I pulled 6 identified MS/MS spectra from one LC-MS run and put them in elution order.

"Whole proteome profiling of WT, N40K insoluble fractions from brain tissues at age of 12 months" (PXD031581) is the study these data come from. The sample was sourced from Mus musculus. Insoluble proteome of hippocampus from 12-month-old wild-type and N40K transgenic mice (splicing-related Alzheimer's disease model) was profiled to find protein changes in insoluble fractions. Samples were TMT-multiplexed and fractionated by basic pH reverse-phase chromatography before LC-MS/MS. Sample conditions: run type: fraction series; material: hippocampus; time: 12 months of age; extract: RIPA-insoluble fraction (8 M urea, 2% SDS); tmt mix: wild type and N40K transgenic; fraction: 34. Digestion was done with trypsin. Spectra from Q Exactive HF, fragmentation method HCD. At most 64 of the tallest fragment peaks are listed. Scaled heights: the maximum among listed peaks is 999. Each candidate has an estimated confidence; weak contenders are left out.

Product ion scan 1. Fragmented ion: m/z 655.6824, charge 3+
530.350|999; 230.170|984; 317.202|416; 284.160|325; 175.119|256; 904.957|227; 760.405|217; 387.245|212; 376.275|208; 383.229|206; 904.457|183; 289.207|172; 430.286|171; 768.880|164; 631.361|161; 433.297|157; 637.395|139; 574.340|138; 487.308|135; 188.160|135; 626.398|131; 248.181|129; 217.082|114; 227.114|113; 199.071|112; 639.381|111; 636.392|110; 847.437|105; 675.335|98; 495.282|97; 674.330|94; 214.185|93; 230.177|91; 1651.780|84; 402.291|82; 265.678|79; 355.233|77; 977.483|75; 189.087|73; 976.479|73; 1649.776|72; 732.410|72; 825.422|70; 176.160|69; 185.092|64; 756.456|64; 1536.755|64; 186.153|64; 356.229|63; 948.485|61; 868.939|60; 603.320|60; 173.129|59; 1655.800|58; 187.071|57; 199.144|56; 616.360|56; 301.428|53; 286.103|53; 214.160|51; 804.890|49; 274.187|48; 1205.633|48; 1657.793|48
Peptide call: [TMT6plex]-SLGSGESESESRPGK[TMT6plex]
Certainty: 99%
Precursor error: +1.9 ppm
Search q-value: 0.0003
From protein: Regulator of G-protein signaling 14 (Rgs14, P97492)
Species: Mus musculus
Order not fixed by the main ion series: S9-E10, S11-R12
Identified fragments:
y1	376.275
y2	433.297
y3	530.350
y3++	265.678
y5++	387.245
y7++	495.282
y9	1205.633
y9++	603.320
b1	317.202
b2	430.286
b3	487.308
b4	574.340
b5	631.361
b6	760.405
b7	847.437
b8	976.479
y5-NH3	756.456
a1	289.207
a2	402.291
a6	732.410
a8	948.485
int GE	187.071
int ES-CO	189.087
int ES-H2O	199.071
int ES	217.082
whole tag	230.170
b8 isotope	977.483

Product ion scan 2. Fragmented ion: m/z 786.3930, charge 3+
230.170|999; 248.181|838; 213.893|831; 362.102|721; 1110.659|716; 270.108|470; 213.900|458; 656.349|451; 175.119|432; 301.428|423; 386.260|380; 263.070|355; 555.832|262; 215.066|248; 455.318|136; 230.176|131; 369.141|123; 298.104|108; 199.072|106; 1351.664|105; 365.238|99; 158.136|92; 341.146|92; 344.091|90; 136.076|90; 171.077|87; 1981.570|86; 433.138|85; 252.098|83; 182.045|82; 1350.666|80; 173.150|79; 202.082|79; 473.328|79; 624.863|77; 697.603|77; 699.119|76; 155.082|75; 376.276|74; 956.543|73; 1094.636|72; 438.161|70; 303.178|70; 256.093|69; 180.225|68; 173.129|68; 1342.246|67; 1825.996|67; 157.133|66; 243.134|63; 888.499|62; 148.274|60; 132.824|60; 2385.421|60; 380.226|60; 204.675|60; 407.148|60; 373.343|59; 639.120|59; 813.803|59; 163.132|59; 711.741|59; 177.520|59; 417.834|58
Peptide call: [Acetyl]-GDM[Oxidation]ANSSIEFHPK[TMT6plex]PQQQR
Certainty: 90%
Precursor error: +5.9 ppm
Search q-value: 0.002
From protein: Calcium-transporting ATPase (Atp2b3, Q0VF55)
Species: Mus musculus
Order not fixed by the main ion series: G1-D2, N5-H11, P12-K13, P14-Q16
Identified fragments:
y1	175.119
y2	303.178
y5	656.349
y7	1110.659
y7++	555.832
b2	215.066
b3	362.102
b4	433.138
b3-CH4SO	298.104
b3-H2O	344.091
b4-CH4SO	369.141
whole tag	230.170

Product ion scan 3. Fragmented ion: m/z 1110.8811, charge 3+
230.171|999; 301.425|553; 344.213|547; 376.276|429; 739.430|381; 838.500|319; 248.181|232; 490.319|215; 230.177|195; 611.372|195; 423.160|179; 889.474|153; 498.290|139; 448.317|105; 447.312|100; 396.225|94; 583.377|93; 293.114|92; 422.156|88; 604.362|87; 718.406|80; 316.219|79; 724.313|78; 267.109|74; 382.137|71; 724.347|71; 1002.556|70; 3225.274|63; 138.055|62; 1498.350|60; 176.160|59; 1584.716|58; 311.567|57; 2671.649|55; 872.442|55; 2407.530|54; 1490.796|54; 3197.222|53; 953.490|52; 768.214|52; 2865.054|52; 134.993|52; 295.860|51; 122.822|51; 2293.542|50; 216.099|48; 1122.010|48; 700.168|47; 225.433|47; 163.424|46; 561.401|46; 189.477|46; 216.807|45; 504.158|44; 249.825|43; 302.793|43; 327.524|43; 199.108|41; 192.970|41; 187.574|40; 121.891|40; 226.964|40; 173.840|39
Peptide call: [TMT6plex]-NPGIQVHEDYDC[Carbamidomethyl]TLNQTNIGNNNNK[TMT6plex]
Certainty: 90%
Precursor error: +3.4 ppm
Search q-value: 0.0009
From protein: Protein mono-ADP-ribosyltransferase PARP3 (Parp3, Q3ULW8)
Species: Mus musculus
Order not fixed by the main ion series: P2-G3, H7-N18, G20-N21
Identified fragments:
y1	376.276
y2	490.319
y3	604.362
y4	718.406
y6	889.474
y7	1002.556
b1	344.213
b3	498.290
b4	611.372
b5	739.430
b6	838.500
y6-NH3	872.442
a1	316.219
a4	583.377
int HED	382.137
int PGIQ	396.225
whole tag	230.171

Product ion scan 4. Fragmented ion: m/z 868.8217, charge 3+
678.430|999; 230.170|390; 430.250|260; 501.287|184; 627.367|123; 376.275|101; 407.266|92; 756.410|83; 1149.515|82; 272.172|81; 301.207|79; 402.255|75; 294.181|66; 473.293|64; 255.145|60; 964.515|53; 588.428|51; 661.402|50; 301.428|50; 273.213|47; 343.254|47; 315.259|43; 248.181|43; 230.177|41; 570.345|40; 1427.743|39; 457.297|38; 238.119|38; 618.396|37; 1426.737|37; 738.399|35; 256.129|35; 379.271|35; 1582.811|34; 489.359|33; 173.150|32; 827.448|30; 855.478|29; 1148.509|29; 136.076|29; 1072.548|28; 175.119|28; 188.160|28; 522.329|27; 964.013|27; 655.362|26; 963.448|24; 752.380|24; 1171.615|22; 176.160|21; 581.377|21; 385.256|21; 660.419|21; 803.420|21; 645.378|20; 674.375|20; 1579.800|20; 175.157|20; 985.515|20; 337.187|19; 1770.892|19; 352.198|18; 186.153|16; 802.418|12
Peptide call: [TMT6plex]-AEAPGTVSSAAEGPK[TMT6plex]DPPVLPR
Certainty: 99%
Precursor error: +4.1 ppm
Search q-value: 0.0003
From protein: NudC domain-containing protein 3 (Nudcd3, Q8R1N4)
Species: Mus musculus
Order not fixed by the main ion series: P4-G5, S8-A11, E12-D16, P18-V19
Identified fragments:
y1	175.119
y2	272.172
y3	385.256
y5	581.377
y6	678.430
b1	301.207
b2	430.250
b3	501.287
b5	655.362
b6	756.410
b7	855.478
b11	1171.615
b16++	964.013
y2-NH3	255.145
y6-NH3	661.402
b6-H2O	738.399
a1	273.213
a2	402.255
a3	473.293
a5	627.367
int PGT-H2O	238.119
int PGT	256.129
int PPV	294.181
int PPVL	407.266
int PK[TMT6plex]D	570.345
whole tag	230.170
b16++ isotope	964.515

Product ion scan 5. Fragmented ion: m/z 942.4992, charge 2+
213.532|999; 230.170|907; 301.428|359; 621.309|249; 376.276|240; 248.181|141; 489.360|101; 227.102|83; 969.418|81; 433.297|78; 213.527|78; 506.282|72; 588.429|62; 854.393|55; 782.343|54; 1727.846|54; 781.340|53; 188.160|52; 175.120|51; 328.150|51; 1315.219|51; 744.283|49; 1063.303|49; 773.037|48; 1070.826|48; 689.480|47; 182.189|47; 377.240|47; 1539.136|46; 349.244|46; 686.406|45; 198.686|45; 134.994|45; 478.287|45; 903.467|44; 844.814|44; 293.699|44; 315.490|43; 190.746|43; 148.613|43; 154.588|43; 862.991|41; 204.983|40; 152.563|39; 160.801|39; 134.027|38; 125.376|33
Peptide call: [TMT6plex]-FEDC[Carbamidomethyl]TSPETVIK[TMT6plex]
Certainty: 99%
Precursor error: +4.6 ppm
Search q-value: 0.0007
From protein: ATP-dependent RNA helicase DHX8 (Dhx8, A2A4P0)
Species: Mus musculus
Order not fixed by the main ion series: T5-S6, P7-E8
Identified fragments:
y1	376.276
y2	489.360
y3	588.429
y4	689.480
b1	377.240
b2	506.282
b3	621.309
b4	781.340
b6	969.418
a1	349.244
a2	478.287
int PET	328.150
whole tag	230.170

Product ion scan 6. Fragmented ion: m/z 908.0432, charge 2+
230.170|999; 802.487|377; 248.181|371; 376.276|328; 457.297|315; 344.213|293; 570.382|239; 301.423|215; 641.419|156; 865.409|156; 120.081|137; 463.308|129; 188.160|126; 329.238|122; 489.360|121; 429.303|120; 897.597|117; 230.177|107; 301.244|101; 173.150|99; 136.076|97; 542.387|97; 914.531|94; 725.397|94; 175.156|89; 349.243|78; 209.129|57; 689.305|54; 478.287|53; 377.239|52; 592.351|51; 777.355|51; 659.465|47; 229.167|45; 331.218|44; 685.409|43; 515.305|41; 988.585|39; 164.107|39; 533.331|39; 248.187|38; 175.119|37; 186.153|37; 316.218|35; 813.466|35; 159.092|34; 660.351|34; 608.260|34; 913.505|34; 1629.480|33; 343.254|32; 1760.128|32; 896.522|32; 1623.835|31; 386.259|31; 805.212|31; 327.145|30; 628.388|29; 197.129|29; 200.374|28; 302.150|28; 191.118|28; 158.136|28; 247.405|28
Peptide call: [TMT6plex]-NLIAWSVPLESK[TMT6plex]
Certainty: 99%
Precursor error: +0.6 ppm
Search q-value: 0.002
From protein: S phase cyclin A-associated protein in the ER (Scaper, F8VQ70)
Species: Mus musculus
Order not fixed by the main ion series: P8-L9
Identified fragments:
y1	376.276
y2	463.308
y3	592.351
y5	802.487
y7	988.585
b1	344.213
b2	457.297
b3	570.382
b4	641.419
b6	914.531
b6-H2O	896.522
a1	316.218
a2	429.303
a3	542.387
immonium W	159.092
whole tag	230.170